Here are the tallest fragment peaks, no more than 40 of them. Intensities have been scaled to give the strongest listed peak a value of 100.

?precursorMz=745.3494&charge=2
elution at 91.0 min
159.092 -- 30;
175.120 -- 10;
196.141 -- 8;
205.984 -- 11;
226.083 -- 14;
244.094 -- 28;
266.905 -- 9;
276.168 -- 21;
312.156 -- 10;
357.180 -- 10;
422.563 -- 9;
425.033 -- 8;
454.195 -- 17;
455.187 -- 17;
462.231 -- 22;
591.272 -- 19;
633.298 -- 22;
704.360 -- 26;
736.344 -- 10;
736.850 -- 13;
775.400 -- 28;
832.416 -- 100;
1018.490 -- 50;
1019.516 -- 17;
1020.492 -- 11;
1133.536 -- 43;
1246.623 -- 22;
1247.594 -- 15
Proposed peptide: QDIDWGALEGETR
Reliability: confident
Mods: none; Formula: C63H96N18O24; Theoretical neutral mass: 1488.6845 Da; Share of listed intensity explained: 80%; Bonds covered: 10 of 12; Source protein: Plastin-2 (Lcp1, Q61233); Protein positions: 383-395; Observed mass: 1488.684 Da; Peptide ends: one end was not made by the enzyme; Order not fixed by the main ion series: Q1-D2, G10-E11
Peak annotations: 159.092 is Imm-W, 175.120 is y1, 226.083 is b2-H2O, 244.094 is b2, 276.168 is y2, 357.180 is b3, 454.195 is b4-H2O, 455.187 is b4-NH3, 462.231 is y4, 591.272 is y5, 704.360 is y6, 736.344 is prec-H2O(2+), 736.850 is prec-NH3(2+), 775.400 is y7, 832.416 is y8, 1018.490 is y9, 1133.536 is y10, 1246.623 is y11

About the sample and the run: The sample comes from Mus musculus. Proteolytic enzyme: trypsin. Note that the data were acquired on Orbitrap Exploris 480 with HCD fragmentation.